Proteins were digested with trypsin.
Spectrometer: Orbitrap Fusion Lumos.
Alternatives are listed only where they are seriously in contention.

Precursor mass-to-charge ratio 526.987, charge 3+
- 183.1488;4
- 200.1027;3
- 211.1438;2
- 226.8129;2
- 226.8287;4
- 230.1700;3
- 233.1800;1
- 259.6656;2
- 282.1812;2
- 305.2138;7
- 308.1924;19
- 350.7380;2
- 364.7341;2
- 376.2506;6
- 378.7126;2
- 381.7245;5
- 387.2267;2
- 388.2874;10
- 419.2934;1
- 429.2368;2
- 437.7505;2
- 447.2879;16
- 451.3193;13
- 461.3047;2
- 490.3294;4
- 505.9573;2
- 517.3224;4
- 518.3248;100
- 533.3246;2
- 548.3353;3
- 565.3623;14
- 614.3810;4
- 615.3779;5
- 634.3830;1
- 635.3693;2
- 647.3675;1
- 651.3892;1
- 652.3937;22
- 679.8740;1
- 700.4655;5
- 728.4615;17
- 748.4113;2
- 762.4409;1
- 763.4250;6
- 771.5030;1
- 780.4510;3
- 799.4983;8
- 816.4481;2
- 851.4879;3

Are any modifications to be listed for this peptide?
Yes, it carries a TMTpro tag on the N-terminus and a TMTpro tag on K10.

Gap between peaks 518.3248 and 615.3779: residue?
Difference 97.0531, in line with proline (P) (residue mass 97.0528).

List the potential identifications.
(+304.21)-AAAPIAQSNK(+304.21)
Chance of being right: 99%

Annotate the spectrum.
183.1488 internal-PI-CO
200.1027 internal-AQ
211.1438 internal-PI
282.1812 internal-API
305.2138 tag ion
376.2506 b1
381.7245 y4-H2O 2+
419.2934 a2
447.2879 b2
451.3193 y1
490.3294 a3
518.3248 b3
548.3353 y2-NH3
565.3623 y2
615.3779 b4
634.3830 y3-H2O
635.3693 y3-NH3
652.3937 y3
700.4655 a5
728.4615 b5
762.4409 y4-H2O
763.4250 y4-NH3
771.5030 a6
780.4510 y4
799.4983 b6
851.4879 y5

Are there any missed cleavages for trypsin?
No.